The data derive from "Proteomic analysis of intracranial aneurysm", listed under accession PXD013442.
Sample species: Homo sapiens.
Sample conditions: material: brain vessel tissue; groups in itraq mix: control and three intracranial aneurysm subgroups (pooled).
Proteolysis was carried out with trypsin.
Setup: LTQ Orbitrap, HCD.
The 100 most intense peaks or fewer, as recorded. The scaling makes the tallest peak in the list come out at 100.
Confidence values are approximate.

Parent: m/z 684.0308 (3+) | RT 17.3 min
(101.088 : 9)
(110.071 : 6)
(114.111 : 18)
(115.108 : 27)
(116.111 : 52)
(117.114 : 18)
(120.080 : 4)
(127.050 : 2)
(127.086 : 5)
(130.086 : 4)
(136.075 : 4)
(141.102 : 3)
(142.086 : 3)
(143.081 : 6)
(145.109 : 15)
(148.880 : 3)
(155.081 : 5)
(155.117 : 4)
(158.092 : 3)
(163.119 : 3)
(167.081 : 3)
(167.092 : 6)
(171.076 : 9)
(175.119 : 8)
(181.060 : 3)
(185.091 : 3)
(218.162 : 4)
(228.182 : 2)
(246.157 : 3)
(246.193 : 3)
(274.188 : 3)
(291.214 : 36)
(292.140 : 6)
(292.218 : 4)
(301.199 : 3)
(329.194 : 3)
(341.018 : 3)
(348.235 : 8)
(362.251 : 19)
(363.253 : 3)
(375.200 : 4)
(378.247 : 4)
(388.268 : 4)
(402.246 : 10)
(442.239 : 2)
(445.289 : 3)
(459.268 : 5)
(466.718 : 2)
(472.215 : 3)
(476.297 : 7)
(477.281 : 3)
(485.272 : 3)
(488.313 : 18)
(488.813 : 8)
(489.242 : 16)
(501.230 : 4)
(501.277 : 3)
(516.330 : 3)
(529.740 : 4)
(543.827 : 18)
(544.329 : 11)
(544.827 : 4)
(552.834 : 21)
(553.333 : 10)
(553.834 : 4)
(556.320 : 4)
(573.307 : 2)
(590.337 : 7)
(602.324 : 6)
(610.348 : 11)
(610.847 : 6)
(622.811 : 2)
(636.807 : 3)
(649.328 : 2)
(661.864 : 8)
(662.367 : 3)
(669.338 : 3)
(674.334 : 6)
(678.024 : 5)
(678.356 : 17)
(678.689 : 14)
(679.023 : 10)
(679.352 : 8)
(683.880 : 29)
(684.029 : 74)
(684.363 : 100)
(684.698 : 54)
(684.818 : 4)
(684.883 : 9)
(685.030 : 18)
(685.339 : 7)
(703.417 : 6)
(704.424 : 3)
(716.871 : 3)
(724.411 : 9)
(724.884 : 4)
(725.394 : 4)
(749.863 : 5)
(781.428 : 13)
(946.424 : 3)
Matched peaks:
ion	m/z
y1	291.214
y2	362.251
y3	476.297
y4	590.337
y5	703.417
y6^2	488.313
y7^2	552.834
y8^2	610.348
y10^2	724.884
y11^2	781.428
b1	246.157
b2	375.200
b3	489.242
b4	602.324
b7	946.424
b9^2	674.334
y1-NH3	274.188
y3-NH3	459.268
y4-NH3	573.307
y7-H2O^2	543.827
b3-NH3	472.215
a1	218.162
precursor-H2O^3	678.024
precursor-NH3^3	678.356
precursor^3	684.029
int. EK(itraq4)	402.246
cleaved tag	145.109
tag reporter	114.111
tag reporter	115.108
tag reporter	116.111
tag reporter	117.114
y1 M+1	292.218
y2 M+1	363.253
y6^2 M+1	488.813
y7-H2O^2 M+1	544.329
y7-H2O^2 M+2	544.827
y7^2 M+1	553.333
y7^2 M+2	553.834
y8^2 M+1	610.847
precursor-NH3^3 M+1	678.689
precursor-NH3^3 M+2	679.023
precursor-NH3^3 M+3	679.352
precursor^3 M+1	684.363
precursor^3 M+2	684.698
precursor^3 M+3	685.030
y5 M+1	704.424
Proposed sequence: (itraq4)-TENLNDDEK(itraq4)LNNAK(itraq4) - 99%
Mods: an iTRAQ 4-plex tag on the N-terminus, an iTRAQ 4-plex tag on K9 and an iTRAQ 4-plex tag on K14 | Monoisotopic mass: 2049.0704 Da | Backbone bonds with an ion: 12 of 13 | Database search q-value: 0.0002 | Protein: Plastin-2 (LCP1, P13796) | Organism: Homo sapiens | Residues whose order the peaks leave open: N5-D6